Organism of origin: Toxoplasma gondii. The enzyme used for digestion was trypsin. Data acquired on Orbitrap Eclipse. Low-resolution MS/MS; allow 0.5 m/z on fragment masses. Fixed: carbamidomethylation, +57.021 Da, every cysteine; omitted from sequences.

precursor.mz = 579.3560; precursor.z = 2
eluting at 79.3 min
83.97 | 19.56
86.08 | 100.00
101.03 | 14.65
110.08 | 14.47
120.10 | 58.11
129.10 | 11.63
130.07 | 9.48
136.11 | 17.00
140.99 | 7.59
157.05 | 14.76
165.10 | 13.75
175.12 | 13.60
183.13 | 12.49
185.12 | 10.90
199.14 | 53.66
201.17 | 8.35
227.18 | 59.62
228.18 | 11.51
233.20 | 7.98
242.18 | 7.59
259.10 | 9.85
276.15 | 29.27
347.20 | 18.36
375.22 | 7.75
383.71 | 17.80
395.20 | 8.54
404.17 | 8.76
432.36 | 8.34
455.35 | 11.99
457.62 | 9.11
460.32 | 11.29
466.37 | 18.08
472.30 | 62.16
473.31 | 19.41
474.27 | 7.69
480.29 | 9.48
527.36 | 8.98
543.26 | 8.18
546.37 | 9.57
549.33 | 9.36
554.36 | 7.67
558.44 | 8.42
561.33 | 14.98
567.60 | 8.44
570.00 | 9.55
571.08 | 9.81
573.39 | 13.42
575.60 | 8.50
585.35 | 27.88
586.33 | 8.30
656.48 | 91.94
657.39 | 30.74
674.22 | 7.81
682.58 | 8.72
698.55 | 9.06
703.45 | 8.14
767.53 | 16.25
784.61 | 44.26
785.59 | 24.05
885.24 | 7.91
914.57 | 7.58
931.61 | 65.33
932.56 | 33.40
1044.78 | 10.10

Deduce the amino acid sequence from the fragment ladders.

The precursor m/z of 579.3560 at charge 2+ translates to a neutral mass of 1156.697 Da.

For the y series, read from the C-terminus and start from water plus a proton (19.018):
y1 175.12: +156.10 = R
y3 375.22: +200.10 = a gap, perhaps A + E, or L/I + S, or T + V
y4 472.30: +97.08 = P
y5 585.35: +113.05 = L/I
y6 656.48: +71.13 = A
y7 784.61: +128.13 = K/Q
y8 931.61: +147.00 = F
y9 1044.78: +113.17 = L/I
Subtracting the last y ion from MH+: 112.92 = L/I

Series: b; read from: N-terminus; start: a proton (1.007):
b2 227.18: +226.17 = a gap, perhaps E + P, or L/I + L/I
b? 573.39: +346.21 = a gap, perhaps C(+57.02) + W

What the steps support is LLF(K/Q)ALP<200.10>R; they leave the rest open. L stands for leucine or isoleucine, which have the same mass.

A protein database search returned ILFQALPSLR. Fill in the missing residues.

SL accounts for the 200.10 gap (calc. 200.116).
Its calculated mass is 1156.697 Da, and the precursor gives 1156.697.

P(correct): 0.99
Peak labels: 175.12 = y1, 375.22 = y3, 472.30 = y4, 585.35 = y5, 656.48 = y6, 784.61 = y7, 931.61 = y8, 466.37 = y8^2, 1044.78 = y9, 227.18 = b2, 573.39 = b5, 157.05 = y1-H2O, 914.57 = y8-NH3, 199.14 = a2, 120.10 = F immonium, 473.31 = y4 13C, 586.33 = y5 13C, 657.39 = y6 13C, 785.59 = y7 13C, 932.56 = y8 13C